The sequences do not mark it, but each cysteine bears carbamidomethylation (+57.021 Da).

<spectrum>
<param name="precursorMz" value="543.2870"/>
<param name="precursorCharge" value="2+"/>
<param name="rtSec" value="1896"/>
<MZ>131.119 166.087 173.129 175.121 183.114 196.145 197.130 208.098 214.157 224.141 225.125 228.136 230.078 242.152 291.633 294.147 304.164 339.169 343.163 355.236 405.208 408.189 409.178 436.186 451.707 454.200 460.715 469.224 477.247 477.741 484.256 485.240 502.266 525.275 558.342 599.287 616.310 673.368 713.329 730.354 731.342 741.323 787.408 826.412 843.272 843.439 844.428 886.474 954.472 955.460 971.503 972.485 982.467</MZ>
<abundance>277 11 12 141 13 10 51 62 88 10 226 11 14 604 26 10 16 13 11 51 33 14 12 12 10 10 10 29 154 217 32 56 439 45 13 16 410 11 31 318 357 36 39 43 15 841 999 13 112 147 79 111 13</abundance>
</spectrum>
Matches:
#1 IQLN[+0.9840]NPTER | 0.99
PTMs: deamidation on N4
Elemental formula: C45H76N14O17
Precursor mass error: +7.5 ppm
Backbone bonds with an ion: 8 of 8
Protein: Uncharacterized protein KIAA2013 (KIAA2013, Q8IYS2)
Location: 206-214
Organism: Homo sapiens
Precursor neutral mass: 1084.559 Da
Residues whose order the peaks leave open: none
Peak labels: y1 +R = 175.12; y2 +E = 304.16; y3 +T = 405.21; y4 +P = 502.27; y5 +N = 616.31; y6 +N[+0.9840] = 731.34; y7 +L = 844.43; y8 +Q = 972.49; b2 +IQ = 242.15; b3 +L = 355.24; y4-H2O = 484.26; y4-NH3 = 485.24; y5-NH3 = 599.29; y6-H2O = 713.33; y7-H2O = 826.41; y8-H2O = 954.47; y8-NH3 = 955.46; y8-H2O++ = 477.74; b2-H2O = 224.14; b2-NH3 = 225.13; a2 = 214.16; int N[+0.9840]N = 230.08; int LN[+0.9840]N = 343.16

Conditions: Organism: Homo sapiens. Proteins were subjected to digestion with trypsin. Fragmentation was done with HCD.